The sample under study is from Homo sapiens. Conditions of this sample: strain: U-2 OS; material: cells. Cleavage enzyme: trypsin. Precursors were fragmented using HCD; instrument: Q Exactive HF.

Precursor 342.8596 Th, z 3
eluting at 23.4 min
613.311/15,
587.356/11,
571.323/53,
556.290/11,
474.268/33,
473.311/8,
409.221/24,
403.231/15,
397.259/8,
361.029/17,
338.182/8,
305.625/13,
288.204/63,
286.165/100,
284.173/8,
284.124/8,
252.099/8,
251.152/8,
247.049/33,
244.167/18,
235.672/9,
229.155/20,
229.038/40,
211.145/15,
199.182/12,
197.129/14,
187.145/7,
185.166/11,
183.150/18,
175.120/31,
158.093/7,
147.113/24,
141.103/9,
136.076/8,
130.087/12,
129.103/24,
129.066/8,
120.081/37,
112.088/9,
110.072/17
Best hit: ENATTLLHK
ID confidence: probable, 90%
Lower-ranked matches: none close
Mods: none | Mass error: +6.2 ppm | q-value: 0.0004 | Source protein: Kinetochore-associated protein 1 (KNTC1, P50748) | Organism: Homo sapiens
Interpreted peaks:
m/z 147.113: y1
m/z 284.173: y2
m/z 397.259: y3
m/z 129.103: y1-H2O
m/z 130.087: y1-NH3
m/z 110.072: imm(H)